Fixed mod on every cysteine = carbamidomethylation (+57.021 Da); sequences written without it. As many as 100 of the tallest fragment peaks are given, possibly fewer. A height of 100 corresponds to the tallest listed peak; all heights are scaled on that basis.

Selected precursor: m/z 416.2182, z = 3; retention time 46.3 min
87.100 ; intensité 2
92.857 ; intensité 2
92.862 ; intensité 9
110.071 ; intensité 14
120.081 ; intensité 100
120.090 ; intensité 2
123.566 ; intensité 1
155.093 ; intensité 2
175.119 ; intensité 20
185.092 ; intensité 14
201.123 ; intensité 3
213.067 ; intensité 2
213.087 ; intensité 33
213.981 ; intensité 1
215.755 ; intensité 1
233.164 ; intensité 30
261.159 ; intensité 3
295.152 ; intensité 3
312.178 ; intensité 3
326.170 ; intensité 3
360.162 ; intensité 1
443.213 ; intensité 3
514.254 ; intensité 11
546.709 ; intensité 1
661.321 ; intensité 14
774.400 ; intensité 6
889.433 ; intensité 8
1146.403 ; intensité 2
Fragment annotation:
- 110.07: immonium H
- 120.08: immonium F
- 175.12: y1
- 185.09: int PD-CO
- 213.09: int PD
- 233.16: a2
- 261.16: b2
- 295.15: y2-NH3
- 312.18: y2
- 326.17: int PDL
- 443.21: y3
- 514.25: y4
- 661.32: y5
- 774.40: y6
- 889.43: y7
Rank 1: LFPDLFAMHR, probability 0.99
Mods: none
Precursor error: -0.1 ppm
Cleavages seen: 8 of 9
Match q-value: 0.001

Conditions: The sample: organism: bioreactor microbial community (Methylocystis, Pseudoxanthomonas, Meiothermus); treatment: methane with selenate as electron acceptor. The enzyme used for digestion was trypsin. Spectra from Q Exactive Plus, fragmentation method HCD.